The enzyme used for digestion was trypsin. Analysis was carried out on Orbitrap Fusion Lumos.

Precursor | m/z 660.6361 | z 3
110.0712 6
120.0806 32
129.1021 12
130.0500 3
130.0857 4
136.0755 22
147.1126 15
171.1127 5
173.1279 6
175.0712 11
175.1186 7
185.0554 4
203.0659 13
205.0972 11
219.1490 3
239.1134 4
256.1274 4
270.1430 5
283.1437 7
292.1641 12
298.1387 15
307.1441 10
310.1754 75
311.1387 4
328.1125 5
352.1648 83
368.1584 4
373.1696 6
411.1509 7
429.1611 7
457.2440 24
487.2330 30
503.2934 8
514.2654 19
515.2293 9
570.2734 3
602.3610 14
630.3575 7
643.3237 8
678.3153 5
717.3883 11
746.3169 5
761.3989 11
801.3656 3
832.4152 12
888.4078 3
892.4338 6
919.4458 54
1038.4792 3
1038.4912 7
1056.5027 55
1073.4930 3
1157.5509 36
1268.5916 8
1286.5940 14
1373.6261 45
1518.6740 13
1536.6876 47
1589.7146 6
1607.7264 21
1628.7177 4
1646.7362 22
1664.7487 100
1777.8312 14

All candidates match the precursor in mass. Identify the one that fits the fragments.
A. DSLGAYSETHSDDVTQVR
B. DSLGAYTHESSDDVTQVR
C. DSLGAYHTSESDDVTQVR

Best fit: A

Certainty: secure
Fragment annotation:
110.0712: immonium H
136.0755: immonium Y
171.1127: internal-LG
175.0712: a2
175.1186: y1
185.0554: b2-18
203.0659: b2
239.1134: internal-TH
298.1387: b3-18
368.1584: internal-ETH
373.1696: b4
503.2934: y4
570.2734: y10-18^2+
602.3610: y5
678.3153: y12-18^2+
717.3883: y6
832.4152: y7
919.4458: y8
1038.4912: y9-18
1056.5027: y9
1157.5509: y10
1268.5916: y11-18
1286.5940: y11
1373.6261: y12
1518.6740: y13-18
1536.6876: y13
1589.7146: y14-18
1607.7264: y14
1646.7362: y15-18
1664.7487: y15
1777.8312: y16